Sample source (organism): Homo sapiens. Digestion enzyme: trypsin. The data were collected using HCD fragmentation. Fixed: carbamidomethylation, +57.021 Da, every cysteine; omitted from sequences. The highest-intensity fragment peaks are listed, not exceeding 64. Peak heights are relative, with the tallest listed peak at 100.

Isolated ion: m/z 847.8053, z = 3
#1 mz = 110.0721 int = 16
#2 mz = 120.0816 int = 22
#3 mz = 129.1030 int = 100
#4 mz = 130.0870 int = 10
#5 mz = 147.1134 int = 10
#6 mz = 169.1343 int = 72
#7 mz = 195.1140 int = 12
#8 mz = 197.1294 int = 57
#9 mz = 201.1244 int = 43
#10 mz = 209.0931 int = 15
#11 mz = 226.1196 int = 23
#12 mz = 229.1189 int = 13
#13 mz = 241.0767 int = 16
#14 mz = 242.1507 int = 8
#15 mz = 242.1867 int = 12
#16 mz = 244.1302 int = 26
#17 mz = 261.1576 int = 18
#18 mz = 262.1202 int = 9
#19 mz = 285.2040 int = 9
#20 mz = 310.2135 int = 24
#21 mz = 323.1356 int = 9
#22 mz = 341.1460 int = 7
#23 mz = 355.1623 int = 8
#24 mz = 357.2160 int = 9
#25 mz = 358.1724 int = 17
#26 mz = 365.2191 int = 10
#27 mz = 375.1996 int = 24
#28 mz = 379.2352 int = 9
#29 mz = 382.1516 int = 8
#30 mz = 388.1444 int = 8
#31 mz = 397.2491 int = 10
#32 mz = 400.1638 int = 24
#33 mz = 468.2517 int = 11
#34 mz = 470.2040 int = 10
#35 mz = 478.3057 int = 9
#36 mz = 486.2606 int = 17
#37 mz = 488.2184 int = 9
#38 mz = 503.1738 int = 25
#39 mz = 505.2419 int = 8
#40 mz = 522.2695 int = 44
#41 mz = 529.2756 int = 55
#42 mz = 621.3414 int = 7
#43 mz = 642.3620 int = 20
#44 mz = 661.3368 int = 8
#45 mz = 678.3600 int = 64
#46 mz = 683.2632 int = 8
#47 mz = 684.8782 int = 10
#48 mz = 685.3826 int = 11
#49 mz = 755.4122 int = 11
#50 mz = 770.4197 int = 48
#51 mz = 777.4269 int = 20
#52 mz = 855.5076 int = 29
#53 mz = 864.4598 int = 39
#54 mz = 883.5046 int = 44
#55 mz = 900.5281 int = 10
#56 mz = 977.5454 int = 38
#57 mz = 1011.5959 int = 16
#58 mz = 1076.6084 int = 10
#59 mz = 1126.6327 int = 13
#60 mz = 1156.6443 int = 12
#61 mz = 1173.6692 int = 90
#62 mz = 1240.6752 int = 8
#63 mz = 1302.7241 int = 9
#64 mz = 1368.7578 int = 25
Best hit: KREDIQLKDLEPVLSVGVFNNK
Chance of being right: 99%
Other contenders: none in contention
Modified residues: none
Bond coverage: 19 of 21
Protein match: Torsin-1B (TOR1B, O14657)
Precursor neutral mass: 2540.394 Da
Assigned peaks: y1-H2O 129.1030 | y11 1173.6692 | int PV-CO 169.1343 | y6 678.3600 | int PV 197.1294 | b4 529.2756 | b6 770.4197 | y4 522.2695 | b7 883.5046 | int LS 201.1244 | y8 864.4598 | y9 977.5454 | a7 855.5076 | y2-NH3 244.1302 | b11 1368.7578 | y3 375.1996 | int PVL 310.2135 | imm F 120.0816 | y7 777.4269 | b5 642.3620 | y2 261.1576 | int KDLE 486.2606 | y3-NH3 358.1724 | b8 1011.5959 | int DI 229.1189 | b9 1126.6327 | int LK 242.1867 | y11-NH3 1156.6443 | b11^2+i 685.3826 | b11^2 684.8782 | y1 147.1134 | y1-NH3 130.0870 | y10 1076.6084 | int PVLS 397.2491 | b2 285.2040 | int LKD 357.2160 | int FN 262.1202 | y12 1302.7241 | y6-NH3 661.3368 | int IQ 242.1507 | y4-NH3 505.2419 | y5 621.3414